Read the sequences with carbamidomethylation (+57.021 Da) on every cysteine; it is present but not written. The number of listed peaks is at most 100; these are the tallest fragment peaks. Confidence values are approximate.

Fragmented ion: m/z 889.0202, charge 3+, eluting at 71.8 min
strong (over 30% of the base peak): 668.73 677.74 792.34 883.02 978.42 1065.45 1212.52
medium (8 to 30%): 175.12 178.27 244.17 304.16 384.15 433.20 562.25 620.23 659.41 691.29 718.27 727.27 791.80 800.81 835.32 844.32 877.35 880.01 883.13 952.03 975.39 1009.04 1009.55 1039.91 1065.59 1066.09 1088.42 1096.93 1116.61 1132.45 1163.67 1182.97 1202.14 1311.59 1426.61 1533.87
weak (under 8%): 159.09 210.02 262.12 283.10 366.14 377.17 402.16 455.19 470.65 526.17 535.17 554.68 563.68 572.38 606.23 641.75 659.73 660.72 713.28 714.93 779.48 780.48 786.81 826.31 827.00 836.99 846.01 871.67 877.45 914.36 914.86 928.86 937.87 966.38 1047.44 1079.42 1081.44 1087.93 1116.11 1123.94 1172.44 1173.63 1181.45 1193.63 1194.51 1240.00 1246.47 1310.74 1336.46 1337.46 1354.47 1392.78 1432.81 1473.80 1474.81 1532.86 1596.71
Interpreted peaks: y1 +R (175.12) | y2 +E (304.16) | y3 +E (433.20) | y4 +E (562.25) | y5 +E (691.29) | y6 +T (792.34) | y7 +W (978.42) | y8 +S (1065.45) | y9 +F (1212.52) | y10 +V (1311.59) | y11 +D (1426.61) | y13 +GL (1596.71) | y16^2+ +GE(ca)E (975.39) | y17^2+ +E (1039.91) | y18^2+ +N (1096.93) | y19^2+ +A (1132.45) | y20^2+ +T (1182.97) | y21^2+ +N (1240.00) | y21^3+ (827.00) | y22^3+ +G (846.01) | b4 (402.16) | b13 (1354.47) | y8-H2O (1047.44) | y9-H2O (1194.51) | y15-H2O^2+ (937.87) | y16-H2O^2+ (966.38) | y18-H2O^2+ (1087.93) | y18-NH3^2+ (1088.42) | y19-NH3^2+ (1123.94) | b3-H2O (283.10) | b4-H2O (384.15) | b5-H2O (455.19) | b13-H2O (1336.46) | precursor-H2O^3+ (883.02) | imm W (159.09) | b13-H2O 13C (1337.46)
Candidate: EGNTANEGEEGLDVFSWTEEEER with a calcium ion in place of two protons (+37.947 Da); the site is not settled [90%]
Neutral mass: 2664.039 Da

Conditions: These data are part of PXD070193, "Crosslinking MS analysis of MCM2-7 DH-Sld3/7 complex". Taxonomy: Saccharomyces cerevisiae. Experimental condition: run type: fraction series; material: purified MCM2-7 double hexamer-Sld3/Sld7 protein complex; treatment: BS3 crosslinking; dose: 5 mM BS3; extract: tryptic peptides, size exclusion enriched crosslinked peptides; fraction: SEC fraction 8. Proteolytic enzyme: trypsin. Instrument: Orbitrap Fusion Lumos.